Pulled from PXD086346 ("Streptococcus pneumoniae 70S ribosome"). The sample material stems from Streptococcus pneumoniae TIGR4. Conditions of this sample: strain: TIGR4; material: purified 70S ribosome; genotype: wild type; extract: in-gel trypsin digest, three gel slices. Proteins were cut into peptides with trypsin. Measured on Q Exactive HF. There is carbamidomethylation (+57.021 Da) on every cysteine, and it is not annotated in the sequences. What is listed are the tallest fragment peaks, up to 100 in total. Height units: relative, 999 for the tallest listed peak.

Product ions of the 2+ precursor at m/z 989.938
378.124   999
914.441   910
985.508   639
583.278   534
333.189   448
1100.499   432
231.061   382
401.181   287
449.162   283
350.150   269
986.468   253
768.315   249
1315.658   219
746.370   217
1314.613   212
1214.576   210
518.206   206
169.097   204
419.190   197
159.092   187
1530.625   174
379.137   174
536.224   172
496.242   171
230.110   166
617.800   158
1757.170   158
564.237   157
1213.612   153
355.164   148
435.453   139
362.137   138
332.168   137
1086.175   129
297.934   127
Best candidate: DDFASETIDAPAYSYWK - 99%
Modifications: none; Calculated monoisotopic mass: 1977.8632 Da; Cleavages seen: 10 of 16; Protein: Oligopeptide transport system permease protein AmiD (amiD, P0A4M9); Location: 15-31; Observed mass: 1977.861 Da; Order taken from the database: S5-E6, D9-A10, P11-Y13, W16-K17
Peak annotations:
- 333.189: y2
- 496.242: y3
- 583.278: y4
- 914.441: y7
- 1100.499: y9
- 1213.612: y10
- 1314.613: y11
- 231.061: b2
- 378.124: b3
- 449.162: b4
- 169.097: internal AP
- 419.190: internal PAYS
- 159.092: imm W